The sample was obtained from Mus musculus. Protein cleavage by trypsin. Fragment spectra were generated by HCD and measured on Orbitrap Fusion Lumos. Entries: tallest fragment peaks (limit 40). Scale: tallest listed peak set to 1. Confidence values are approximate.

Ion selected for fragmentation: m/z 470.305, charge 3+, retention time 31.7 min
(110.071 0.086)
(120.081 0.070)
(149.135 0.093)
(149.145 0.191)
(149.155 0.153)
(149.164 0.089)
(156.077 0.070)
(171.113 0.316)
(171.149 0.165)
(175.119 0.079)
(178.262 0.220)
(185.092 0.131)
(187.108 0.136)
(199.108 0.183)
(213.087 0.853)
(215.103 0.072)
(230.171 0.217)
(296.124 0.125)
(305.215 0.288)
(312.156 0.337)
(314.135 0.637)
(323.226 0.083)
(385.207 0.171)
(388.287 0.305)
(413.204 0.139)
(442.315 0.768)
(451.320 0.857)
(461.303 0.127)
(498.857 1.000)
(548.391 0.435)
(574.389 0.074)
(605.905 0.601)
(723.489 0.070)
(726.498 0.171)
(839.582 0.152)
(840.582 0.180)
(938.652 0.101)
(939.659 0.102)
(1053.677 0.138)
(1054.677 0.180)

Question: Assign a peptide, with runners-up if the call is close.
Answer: TPDVLK[+304.2071]K[+304.2071], 0.98

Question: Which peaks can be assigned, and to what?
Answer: 451.320 y1; 442.315 y2++; 498.857 y3++; 548.391 y4++; 605.905 y5++; 199.108 b2; 314.135 b3; 413.204 b4; 296.124 b3-H2O; 171.113 a2; 385.207 a4; 185.092 int. PD-CO; 187.108 int. DV-CO; 213.087 int. PD; 215.103 int. DV; 312.156 int. PDV; 305.215 intact tag

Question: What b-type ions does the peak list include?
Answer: b2, b3 and b4.

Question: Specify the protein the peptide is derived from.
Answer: Stress-induced-phosphoprotein 1 (Stip1, Q60864), residues 332 to 338.

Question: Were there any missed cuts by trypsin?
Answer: Missed after K6; count 1.